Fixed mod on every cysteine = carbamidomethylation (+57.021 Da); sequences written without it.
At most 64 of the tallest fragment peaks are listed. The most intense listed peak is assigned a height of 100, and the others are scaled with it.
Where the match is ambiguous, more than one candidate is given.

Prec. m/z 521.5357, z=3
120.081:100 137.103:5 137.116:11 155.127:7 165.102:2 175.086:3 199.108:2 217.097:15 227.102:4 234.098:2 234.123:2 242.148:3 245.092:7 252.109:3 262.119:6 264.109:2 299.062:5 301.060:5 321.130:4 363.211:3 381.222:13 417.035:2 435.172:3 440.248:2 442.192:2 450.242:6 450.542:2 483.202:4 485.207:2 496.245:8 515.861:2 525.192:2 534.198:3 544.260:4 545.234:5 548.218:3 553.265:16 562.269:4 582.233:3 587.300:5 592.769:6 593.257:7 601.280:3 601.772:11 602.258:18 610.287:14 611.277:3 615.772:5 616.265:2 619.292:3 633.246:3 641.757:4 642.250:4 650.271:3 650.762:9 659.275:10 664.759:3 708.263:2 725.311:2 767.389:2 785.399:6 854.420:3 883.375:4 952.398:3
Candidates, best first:
#1 FNGGHS[+79.9663]PTHS[+79.9663]PEK[+8.0142] - firm
Mods: phosphorylation on S6, phosphorylation on S10 and a heavy SILAC label on K13
Calculated monoisotopic mass: 1561.5843 Da
Mass error: +0.6 ppm
Backbone bonds with an ion: 6 of 12
Protein's organism: Homo sapiens
Residues the ladder does not order: G3-S6, P7-H9, P11-E12
Identified fragments: 155.127 (y1+) | 381.222 (y3+) | 548.218 (y4+) | 883.375 (y7+) | 442.192 (y7++) | 708.263 (y12++) | 262.119 (b2+) | 137.116 (y1-H2O+) | 363.211 (y3-H2O+) | 450.242 (y4-H3PO4+) | 587.300 (y5-H3PO4+) | 785.399 (y7-H3PO4+) | 952.398 (y8-H3PO4+) | 545.234 (y9-H3PO4++) | 602.258 (y11-H3PO4++) | 659.275 (y12-H3PO4++) | 245.092 (b2-NH3+) | 234.123 (a2+) | 515.861 (prec-NH3+++) | 199.108 (internal-PT) | 227.102 (internal-PE) | 252.109 (internal-GGH) | 120.081 (immonium F)

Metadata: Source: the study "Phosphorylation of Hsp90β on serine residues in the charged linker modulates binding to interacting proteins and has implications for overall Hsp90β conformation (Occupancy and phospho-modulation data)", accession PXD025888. Organism: Homo sapiens. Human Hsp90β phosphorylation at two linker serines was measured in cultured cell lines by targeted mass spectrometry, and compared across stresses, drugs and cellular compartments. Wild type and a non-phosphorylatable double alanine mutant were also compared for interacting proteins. The measurements were made on Orbitrap Fusion.